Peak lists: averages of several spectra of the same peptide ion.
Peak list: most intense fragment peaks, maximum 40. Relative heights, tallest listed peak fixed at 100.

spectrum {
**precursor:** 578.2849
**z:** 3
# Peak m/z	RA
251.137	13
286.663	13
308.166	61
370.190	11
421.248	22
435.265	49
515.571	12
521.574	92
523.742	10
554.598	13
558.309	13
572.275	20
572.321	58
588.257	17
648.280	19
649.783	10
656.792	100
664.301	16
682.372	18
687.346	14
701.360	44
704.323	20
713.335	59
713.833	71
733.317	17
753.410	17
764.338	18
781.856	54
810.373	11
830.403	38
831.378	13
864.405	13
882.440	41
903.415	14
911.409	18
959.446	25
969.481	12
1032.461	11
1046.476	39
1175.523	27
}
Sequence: AVHLHESEEEHIFR, 0.99
Mods: none; Theoretical neutral mass: 1731.8329 Da; Intensity explained: 81%
Marked peaks: y3 at 435.265 | y4 at 572.321 | y4²⁺ at 286.663 | y5 at 701.360 | y6 at 830.403 | y7 at 959.446 | y8 at 1046.476 | y8²⁺ at 523.742 | y9 at 1175.523 | y9²⁺ at 588.257 | y10²⁺ at 656.792 | y11²⁺ at 713.335 | y12²⁺ at 781.856 | y12³⁺ at 521.574 | y13²⁺ at 831.378 | y13³⁺ at 554.598 | b3 at 308.166 | b4 at 421.248 | b5 at 558.309 | b6 at 687.346 | b8 at 903.415 | b9 at 1032.461 | b11²⁺ at 649.783 | y10-NH3²⁺ at 648.280 | y11-H2O²⁺ at 704.323 | prec-H2O³⁺ at 572.275 | y11²⁺ iso1 at 713.833

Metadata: The analysed material came from Zea mays. Tandem mass spectra were obtained by CID.